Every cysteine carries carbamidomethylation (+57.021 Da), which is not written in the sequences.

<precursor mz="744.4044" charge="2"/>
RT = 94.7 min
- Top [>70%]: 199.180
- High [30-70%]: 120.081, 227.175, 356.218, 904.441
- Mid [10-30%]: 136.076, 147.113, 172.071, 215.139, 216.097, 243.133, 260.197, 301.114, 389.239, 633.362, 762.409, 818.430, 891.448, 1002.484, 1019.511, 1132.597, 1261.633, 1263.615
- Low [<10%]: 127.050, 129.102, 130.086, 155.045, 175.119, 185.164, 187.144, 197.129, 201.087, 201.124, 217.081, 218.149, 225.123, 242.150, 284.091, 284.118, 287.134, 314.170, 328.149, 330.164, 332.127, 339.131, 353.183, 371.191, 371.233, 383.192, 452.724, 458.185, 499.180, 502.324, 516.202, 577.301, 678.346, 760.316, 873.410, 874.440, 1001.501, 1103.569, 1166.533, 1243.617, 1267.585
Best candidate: LLELQEEMLELK - 99%
PTMs: none
Calculated mass: 1486.7953 Da
Precursor mass error: -0.7 ppm
Bonds covered: 10 of 11
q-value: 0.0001
Protein match: Ankyrin repeat protein 1 (GL50803_0017551, A8BPT2)
Protein positions: 623-634
Protein's organism: Giardia intestinalis
Neutral mass: 1486.794 Da
Explained peaks:
* 199.180 = a2
* 227.175 = b2
* 356.218 = b3
* 891.448 = y7
* 1261.633 = y10
* 243.133 = internal LE
* 1132.597 = y9
* 215.139 = internal LE-CO
* 1019.511 = y8
* 147.113 = y1
* 260.197 = y2
* 1002.484 = y8-NH3
* 389.239 = y3
* 762.409 = y6
* 633.362 = y5
* 129.102 = y1-H2O
* 242.150 = internal LQ
* 502.324 = y4
* 225.123 = internal LE-H2O
* 371.233 = y3-H2O
* 130.086 = y1-NH3
* 1001.501 = y8-H2O
* 353.183 = internal ELQ-H2O
* 1243.617 = y10-H2O
* 371.191 = internal ELQ

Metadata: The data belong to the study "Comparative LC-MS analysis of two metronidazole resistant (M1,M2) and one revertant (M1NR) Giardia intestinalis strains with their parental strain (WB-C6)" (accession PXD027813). The analysed material came from Giardia lamblia ATCC 50803. Sample conditions: material: trophozoite cells; medium: TYI-S-33; strain: WB-C6; genotype: parental, metronidazole sensitive. The digesting enzyme was trypsin. The mass spectrometer used was Q Exactive Plus, with HCD as the fragmentation method.